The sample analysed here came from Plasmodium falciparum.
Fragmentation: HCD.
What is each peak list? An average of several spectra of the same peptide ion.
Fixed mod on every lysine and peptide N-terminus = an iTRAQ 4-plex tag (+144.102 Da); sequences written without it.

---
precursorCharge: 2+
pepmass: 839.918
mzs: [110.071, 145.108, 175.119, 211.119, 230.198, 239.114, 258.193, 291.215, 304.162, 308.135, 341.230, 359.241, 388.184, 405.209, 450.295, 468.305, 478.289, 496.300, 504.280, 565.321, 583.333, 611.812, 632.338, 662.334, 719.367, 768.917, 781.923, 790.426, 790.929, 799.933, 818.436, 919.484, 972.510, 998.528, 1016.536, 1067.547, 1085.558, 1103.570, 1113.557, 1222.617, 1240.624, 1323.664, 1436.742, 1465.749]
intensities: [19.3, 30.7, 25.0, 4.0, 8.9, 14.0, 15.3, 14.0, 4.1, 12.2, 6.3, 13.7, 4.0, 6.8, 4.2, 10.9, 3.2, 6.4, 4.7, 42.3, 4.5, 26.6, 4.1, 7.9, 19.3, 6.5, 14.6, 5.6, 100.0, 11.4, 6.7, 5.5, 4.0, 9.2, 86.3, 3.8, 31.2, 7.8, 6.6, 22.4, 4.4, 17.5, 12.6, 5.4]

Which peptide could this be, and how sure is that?
1) ITHS[Phospho]PTVSQVTER	firm, 99%

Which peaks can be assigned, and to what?
175.119 (y1), 304.162 (y2), 405.209 (y3), 504.280 (y4), 632.338 (y5), 719.367 (y6), 818.436 (y7), 919.484 (y8), 1016.536 (y9), 258.193 (b1), 359.241 (b2), 496.300 (b3), 388.184 (y3-NH3), 998.528 (y9-H2O), 1085.558 (y10-H3PO4), 1222.617 (y11-H3PO4), 611.812 (y11-H3PO4^2+), 1323.664 (y12-H3PO4), 662.334 (y12-H3PO4^2+), 341.230 (b2-H2O), 478.289 (b3-H2O), 565.321 (b4-H3PO4), 230.198 (a1), 468.305 (a3), 790.929 (precursor-H3PO4^2+), 211.119 (int. TH-CO), 239.114 (int. TH), 110.071 (immonium H), 145.108 (intact tag)